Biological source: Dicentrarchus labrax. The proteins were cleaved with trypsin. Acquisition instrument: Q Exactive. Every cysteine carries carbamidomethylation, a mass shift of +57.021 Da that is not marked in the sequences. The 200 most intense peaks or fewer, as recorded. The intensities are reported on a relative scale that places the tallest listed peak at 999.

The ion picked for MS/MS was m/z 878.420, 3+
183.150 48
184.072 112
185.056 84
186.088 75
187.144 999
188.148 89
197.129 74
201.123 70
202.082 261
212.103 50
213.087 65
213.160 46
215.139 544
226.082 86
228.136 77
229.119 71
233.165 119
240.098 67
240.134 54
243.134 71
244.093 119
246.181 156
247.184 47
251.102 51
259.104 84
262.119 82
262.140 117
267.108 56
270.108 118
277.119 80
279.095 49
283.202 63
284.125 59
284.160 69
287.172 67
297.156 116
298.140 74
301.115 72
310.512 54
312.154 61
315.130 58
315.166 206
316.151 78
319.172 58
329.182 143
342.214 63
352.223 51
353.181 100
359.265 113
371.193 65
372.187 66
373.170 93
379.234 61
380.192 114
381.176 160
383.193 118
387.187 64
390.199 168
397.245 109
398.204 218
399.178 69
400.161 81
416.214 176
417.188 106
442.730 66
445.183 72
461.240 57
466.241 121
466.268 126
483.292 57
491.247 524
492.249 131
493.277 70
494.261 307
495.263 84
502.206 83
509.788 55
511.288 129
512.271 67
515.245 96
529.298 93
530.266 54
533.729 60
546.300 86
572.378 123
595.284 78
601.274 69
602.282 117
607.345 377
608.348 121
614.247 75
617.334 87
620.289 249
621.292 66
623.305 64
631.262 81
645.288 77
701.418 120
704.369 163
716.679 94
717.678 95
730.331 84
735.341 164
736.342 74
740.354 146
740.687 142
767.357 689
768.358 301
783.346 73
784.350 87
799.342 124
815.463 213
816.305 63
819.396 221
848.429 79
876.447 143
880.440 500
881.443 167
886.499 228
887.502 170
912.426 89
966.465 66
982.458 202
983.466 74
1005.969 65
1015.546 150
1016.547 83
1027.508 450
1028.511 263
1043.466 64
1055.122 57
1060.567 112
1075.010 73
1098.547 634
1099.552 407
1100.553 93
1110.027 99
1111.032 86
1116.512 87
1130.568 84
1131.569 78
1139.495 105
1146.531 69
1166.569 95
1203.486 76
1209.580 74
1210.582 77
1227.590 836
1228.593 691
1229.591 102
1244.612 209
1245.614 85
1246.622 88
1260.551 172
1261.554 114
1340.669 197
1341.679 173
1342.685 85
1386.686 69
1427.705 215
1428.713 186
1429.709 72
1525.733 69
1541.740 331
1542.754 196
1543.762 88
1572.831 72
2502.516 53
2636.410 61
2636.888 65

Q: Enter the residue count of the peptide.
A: 24 residues in total.

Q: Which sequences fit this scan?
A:
1) SNGWWVASIDMAANDEANENVIVK - 0.90

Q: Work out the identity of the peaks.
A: 246.181 [y2 +VK]; 359.265 [y3 +I]; 572.378 [y5 +NV]; 701.418 [y6 +E]; 815.463 [y7 +N]; 886.499 [y8 +A]; 1015.546 [y9 +E]; 1130.568 [y10 +D]; 1244.612 [y11 +N]; 1386.686 [y13 +AA]; 202.082 [b2 +SN]; 259.104 [b3 +G]; 445.183 [b4 +W]; 631.262 [b5 +W]; 730.331 [b6 +V]; 1116.512 [b10]; 1227.590 [y11-NH3]; 184.072 [b2-H2O]; 185.056 [b2-NH3]; 417.188 [a4]; 298.140 [internal-SID-H2O]; 301.115 [internal-AND]; 315.130 [internal-EAN]; 316.151 [internal-SID]; 387.187 [internal-ASID]; 247.184 [y2 13C]; 887.502 [y8 13C]; 1016.547 [y9 13C]; 1131.569 [y10 13C]; 1228.593 [y11-NH3 13C]; 1229.591 [y11-NH3 13C2]; 1245.614 [y11 13C]; 1246.622 [y11 13C2]
Apparently also in the isolation window: TLNSLEAFIFETQDK (2+), giving 215.139 [b2]; 262.140 [y2]; 329.182 [b3]; 390.199 [y3]; 416.214 [b4]; 491.247 [y4]; 529.298 [b5]; 620.289 [y5]; 767.357 [y6]; 876.447 [b8]; 880.440 [y7]; 1027.508 [y8]; 1098.547 [y9]; 1340.669 [y11]; 1427.705 [y12]; 1541.740 [y13]